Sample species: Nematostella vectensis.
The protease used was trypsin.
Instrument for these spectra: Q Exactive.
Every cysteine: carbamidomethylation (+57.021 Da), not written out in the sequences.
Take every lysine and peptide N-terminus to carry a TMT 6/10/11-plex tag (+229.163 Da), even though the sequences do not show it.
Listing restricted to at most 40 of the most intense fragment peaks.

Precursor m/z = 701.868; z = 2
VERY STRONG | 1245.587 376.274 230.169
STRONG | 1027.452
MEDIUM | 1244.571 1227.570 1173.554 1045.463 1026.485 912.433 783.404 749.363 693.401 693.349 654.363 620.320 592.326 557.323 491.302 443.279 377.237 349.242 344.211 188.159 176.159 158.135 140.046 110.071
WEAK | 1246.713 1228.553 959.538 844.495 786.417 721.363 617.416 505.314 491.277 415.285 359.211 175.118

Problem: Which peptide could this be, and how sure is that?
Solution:
1) FNEEYDK 0.99

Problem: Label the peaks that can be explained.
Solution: cleaved tag (230.169), y1 (376.274), b6 (1027.452), b4 (749.363), b1 (377.237), y3 (654.363), b3 (620.320), y6 (1026.485), b5 (912.433), a1 (349.242), y4 (783.404), parent-NH3²⁺ (693.349), a3 (592.326), y2 (491.302), a4 (721.363), b2 (491.277)

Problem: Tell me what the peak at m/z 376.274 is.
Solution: Ion y1 is the peak at m/z 376.274: the last residue (K), charge 1+.

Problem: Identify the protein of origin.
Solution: Reticulocalbin-3 (NEMVEDRAFT_v1g190767, A7SKE6), residues 230 to 236.